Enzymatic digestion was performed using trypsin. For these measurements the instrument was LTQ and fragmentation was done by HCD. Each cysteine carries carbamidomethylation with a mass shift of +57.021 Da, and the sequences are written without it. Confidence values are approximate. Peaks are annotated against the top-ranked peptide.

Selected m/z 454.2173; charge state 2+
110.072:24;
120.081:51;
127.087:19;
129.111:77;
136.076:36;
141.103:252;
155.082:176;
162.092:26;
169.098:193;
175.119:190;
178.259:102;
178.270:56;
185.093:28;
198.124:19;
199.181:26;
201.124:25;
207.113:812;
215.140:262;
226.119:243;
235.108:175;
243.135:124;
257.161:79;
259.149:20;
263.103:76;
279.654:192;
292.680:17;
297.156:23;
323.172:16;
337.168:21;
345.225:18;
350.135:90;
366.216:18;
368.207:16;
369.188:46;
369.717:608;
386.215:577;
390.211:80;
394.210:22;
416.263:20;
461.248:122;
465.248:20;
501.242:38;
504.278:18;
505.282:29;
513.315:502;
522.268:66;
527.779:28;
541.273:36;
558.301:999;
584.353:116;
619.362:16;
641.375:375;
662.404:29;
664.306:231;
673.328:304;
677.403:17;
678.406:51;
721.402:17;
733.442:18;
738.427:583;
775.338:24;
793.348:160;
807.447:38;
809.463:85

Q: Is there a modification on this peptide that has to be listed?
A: No modifications to list.

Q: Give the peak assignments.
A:
- y1, 175.119
- y3, 390.211
- y4, 461.248
- y5, 558.301
- y5(2+), 279.654
- y6, 673.328
- y6(2+), 337.168
- b2, 235.108
- b3, 350.135
- y5-NH3, 541.273
- a2, 207.113
- imm. F, 120.081

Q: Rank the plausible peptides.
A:
- SFDPASQR [98%]

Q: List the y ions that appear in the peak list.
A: y1, y3, y4, y5 and y6.

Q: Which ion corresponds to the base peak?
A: The ion observed at m/z 558.301 is y5. It represents the last 5 residues (PASQR), charge 1+.

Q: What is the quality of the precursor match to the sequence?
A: The theoretical value, m/z 454.2170, yields a relative error of +0.6 ppm.